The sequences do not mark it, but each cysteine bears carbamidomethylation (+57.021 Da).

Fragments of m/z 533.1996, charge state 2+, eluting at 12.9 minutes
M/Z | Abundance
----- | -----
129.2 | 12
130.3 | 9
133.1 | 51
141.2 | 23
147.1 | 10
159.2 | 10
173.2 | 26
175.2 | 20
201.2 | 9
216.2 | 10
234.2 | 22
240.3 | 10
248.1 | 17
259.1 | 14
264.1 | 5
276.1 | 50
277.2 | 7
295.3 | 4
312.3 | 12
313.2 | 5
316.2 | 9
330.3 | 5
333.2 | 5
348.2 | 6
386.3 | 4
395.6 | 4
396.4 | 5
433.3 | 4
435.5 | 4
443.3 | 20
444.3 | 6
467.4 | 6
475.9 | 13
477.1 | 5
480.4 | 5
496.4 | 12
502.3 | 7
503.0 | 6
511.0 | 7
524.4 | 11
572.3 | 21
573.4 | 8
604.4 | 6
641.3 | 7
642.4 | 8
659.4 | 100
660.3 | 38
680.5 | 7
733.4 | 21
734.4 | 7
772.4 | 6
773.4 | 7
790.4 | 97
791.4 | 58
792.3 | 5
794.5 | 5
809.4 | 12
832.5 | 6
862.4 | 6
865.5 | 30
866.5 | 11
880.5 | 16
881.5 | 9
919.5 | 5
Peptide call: DCMSEMHR, 0.99
Molecular formula: C39H64N14O15S3
Theoretical neutral mass: 1064.3838 Da
Precursor error: +0.8 ppm
Explained intensity: 54%
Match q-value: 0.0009
From protein: Glutaminase liver isoform, mitochondrial (GLS2, Q9UI32)
Stretches of unproven order: none
Assignments:
175.2  y1
248.1  a2
259.1  b2-NH3
276.1  b2
295.3  y2-NH3
312.3  y2
330.3  y5(2+)
443.3  y3
444.3  y3 isotope
475.9  y7(2+)
524.4  precursor-H2O(2+)
572.3  y4
573.4  y4 isotope
641.3  y5-H2O
642.4  y5-NH3
659.4  y5
660.3  y5 isotope
772.4  y6-H2O
773.4  y6-NH3
790.4  y6
791.4  y6 isotope

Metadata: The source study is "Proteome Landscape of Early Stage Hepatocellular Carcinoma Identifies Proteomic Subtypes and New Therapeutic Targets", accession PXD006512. Sample organism: Homo sapiens. Cleaved with trypsin. MS2 spectra: HCD, acquired on Orbitrap Fusion. MS2 resolution: low (0.5 m/z tolerance).